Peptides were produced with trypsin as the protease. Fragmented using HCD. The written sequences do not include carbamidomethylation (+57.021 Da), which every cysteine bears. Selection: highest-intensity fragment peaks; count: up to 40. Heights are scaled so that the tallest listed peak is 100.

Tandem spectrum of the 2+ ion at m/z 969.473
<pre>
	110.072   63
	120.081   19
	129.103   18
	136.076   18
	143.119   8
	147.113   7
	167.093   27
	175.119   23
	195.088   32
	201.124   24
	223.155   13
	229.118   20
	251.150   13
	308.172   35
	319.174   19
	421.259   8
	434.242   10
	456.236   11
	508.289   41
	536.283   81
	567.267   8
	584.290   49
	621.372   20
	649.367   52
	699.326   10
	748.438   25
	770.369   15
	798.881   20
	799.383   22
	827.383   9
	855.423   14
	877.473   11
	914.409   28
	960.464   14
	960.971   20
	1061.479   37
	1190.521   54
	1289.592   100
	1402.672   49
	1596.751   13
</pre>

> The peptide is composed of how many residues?
Residues: 17.

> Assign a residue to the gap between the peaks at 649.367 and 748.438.
The spacing of 99.071 matches valine (V), whose residue mass is 99.068.

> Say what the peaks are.
y_1 +R at 175.119, y_3 +GS at 319.174, y_4 +H at 456.236, y_5 +Q at 584.290, y_7 +QD at 827.383, y_8 +S at 914.409, y_9 +F at 1061.479, y_10 +E at 1190.521, y_11 +V at 1289.592, y_12 +I at 1402.672, y_13(2+) +H at 770.369, y_14 +G at 1596.751, y_14(2+) at 798.881, y_15(2+) +I at 855.423, b_2 +DL at 229.118, b_5 +IGH at 536.283, b_6 +I at 649.367, b_7 +V at 748.438, b_8 +E at 877.473, y_5-NH3 at 567.267, a_2 at 201.124, a_5 at 508.289, a_6 at 621.372, parent-H2O(2+) at 960.464, parent-NH3(2+) at 960.971, internal-GH-CO at 167.093, internal-GH at 195.088, internal-HI-CO at 223.155, internal-HI at 251.150, internal-IGH at 308.172, internal-LIGH at 421.259, imm. H at 110.072, imm. F at 120.081, y_14(2+) isotope at 799.383

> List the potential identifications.
DLIGHIVEFSQDQHGSR (prob. 99%)

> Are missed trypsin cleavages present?
No, none.